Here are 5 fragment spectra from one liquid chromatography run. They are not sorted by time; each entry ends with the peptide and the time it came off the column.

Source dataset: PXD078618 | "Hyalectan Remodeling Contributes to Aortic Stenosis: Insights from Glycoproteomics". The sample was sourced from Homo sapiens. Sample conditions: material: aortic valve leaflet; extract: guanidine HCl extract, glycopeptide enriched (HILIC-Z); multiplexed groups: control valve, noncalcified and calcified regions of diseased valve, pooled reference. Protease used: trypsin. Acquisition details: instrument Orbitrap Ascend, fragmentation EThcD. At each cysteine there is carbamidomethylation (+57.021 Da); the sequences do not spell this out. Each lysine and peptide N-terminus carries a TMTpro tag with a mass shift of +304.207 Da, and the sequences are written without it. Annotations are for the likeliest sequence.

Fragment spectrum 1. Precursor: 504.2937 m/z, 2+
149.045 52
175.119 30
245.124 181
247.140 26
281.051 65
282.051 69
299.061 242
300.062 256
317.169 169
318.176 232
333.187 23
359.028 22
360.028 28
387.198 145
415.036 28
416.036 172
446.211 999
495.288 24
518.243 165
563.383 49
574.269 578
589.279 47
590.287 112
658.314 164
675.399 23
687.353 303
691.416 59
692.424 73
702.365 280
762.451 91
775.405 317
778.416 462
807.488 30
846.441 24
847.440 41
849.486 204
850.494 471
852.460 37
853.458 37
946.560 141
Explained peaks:
ion	m/z
z4	446.211
z6	574.269
c6	850.494
z3+H	318.176
c6-H	849.486
y2-NH3	245.124
z3	317.169
y6	590.287
c5-H	762.451
c4	692.424
c4-H	691.416
c3	563.383
y1	175.119
z2+H	247.140
parent-H2O²⁺	495.288
y3	333.187
b4	675.399
Likeliest peptide: IAGEASR
How sure: 0.85
Eluted at 24.5 min

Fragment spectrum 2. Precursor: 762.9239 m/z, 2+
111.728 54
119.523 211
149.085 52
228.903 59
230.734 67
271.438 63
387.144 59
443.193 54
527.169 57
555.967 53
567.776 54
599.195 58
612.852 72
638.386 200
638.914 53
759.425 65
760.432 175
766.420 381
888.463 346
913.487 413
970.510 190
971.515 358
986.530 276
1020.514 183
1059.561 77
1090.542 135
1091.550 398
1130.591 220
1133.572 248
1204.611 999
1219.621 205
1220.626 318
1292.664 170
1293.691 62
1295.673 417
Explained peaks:
ion	m/z
z5	913.487
c7	1091.550
z4	766.420
z6+H	971.515
c5-H	888.463
y6	986.530
z7	1133.572
z3+H	638.386
z6	970.510
c6	1020.514
c4	760.432
c7-H	1090.542
c4-H	759.425
Likeliest peptide: AYGFEMAK
How sure: 0.99
Eluted at 73.9 min

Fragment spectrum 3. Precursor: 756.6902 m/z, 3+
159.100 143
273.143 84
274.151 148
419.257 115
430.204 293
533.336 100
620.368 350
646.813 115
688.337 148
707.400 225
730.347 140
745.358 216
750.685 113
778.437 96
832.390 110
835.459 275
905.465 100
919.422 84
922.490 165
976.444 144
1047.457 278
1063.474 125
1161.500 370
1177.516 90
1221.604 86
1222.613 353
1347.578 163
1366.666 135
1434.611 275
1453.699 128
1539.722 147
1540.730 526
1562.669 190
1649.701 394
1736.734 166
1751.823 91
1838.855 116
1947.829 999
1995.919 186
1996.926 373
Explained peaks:
ion	m/z
c13	1540.730
z18	1649.701
c19	1996.926
z13	1161.500
c9	1222.613
c3	620.368
y4-NH3	430.204
z12	1047.457
c6	835.459
z15	1434.611
c4	707.400
y8	745.358
z17	1562.669
c19-H	1995.919
z19	1736.734
c7	922.490
z14	1347.578
z2+H	274.151
y7	688.337
c13-H	1539.722
y11	976.444
z1	159.100
z8+H	730.347
c11	1366.666
c12	1453.699
y12	1063.474
c17	1838.855
b1	419.257
parent-H2O³⁺	750.685
y9	832.390
c2	533.336
b7	905.465
c5	778.437
c16	1751.823
y13	1177.516
c9-H	1221.604
z2	273.143
y10	919.422
Likeliest peptide: NPSSAGSWNSGSSGPGSTGNR
How sure: 0.99
Eluted at 31.0 min

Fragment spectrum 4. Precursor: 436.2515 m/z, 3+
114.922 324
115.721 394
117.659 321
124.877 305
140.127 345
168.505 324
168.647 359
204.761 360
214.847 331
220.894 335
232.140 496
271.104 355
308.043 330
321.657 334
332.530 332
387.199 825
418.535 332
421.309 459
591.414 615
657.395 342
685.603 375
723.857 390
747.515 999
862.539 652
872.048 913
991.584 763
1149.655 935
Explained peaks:
ion	m/z
c4	747.515
c8	1149.655
c6	991.584
c5	862.539
c3	591.414
y2	232.140
c1	421.309
Likeliest peptide: VLGRDETGR
How sure: 0.99
Eluted at 25.2 min

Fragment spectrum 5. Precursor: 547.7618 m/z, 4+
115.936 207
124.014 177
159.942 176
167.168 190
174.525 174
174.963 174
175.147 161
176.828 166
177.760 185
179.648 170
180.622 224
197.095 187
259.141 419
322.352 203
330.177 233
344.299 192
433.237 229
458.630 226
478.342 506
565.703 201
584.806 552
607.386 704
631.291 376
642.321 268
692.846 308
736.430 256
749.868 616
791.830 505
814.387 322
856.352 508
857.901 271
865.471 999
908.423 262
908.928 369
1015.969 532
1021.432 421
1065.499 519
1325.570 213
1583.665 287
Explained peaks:
ion	m/z
c4	865.471
c2	607.386
c9²⁺	749.868
c6²⁺	584.806
c14²⁺	1015.969
z14²⁺	856.352
c1	478.342
z13²⁺	791.830
z9	1021.432
y2-NH3	259.141
c12²⁺ iso1	908.928
c10²⁺	814.387
c8²⁺	692.846
z13+H	1583.665
c11²⁺	857.901
c7²⁺	642.321
c12²⁺	908.423
c3	736.430
c4²⁺	433.237
z11+H	1325.570
Likeliest peptide: REEEM[+15.9949]RDTNESTNTR
How sure: 0.99
Eluted at 13.0 min